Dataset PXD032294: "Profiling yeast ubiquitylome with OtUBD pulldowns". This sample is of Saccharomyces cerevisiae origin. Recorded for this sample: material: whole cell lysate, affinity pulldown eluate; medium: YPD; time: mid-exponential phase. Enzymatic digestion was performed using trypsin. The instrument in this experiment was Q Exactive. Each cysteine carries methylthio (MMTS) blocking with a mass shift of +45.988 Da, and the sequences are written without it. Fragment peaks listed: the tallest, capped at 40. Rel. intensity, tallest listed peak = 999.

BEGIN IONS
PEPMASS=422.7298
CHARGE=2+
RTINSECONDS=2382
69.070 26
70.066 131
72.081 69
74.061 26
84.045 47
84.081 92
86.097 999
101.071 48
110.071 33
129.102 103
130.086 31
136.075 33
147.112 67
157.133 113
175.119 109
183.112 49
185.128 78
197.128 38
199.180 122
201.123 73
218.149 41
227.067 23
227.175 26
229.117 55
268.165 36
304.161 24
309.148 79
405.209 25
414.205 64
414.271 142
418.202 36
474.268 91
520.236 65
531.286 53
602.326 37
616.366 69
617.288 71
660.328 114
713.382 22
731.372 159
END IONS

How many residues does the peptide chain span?
Residue count: 7.

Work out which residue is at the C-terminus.
The residue is arginine (R).

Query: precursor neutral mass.
Taking the proton mass 1.00728 off the m/z and then multiplying by 2 gives 843.445 Da.

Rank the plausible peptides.
IAEIQDR
Reliability: confident, 98%

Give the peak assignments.
86.097,imm. L/I
731.372,y6
660.328,y5
157.133,a2
175.119,y1
185.128,b2
531.286,y4
101.071,imm. Q
84.045,imm. E-H2O
418.202,y3

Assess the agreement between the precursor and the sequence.
The deviation from the calculated m/z of 422.7298 is 0.0 ppm.

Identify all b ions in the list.
b2.

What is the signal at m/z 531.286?
The identity of the m/z 531.286 peak is y4: the last 4 residues (IQDR), charge 1+.

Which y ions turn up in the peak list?
y1, y3, y4, y5 and y6.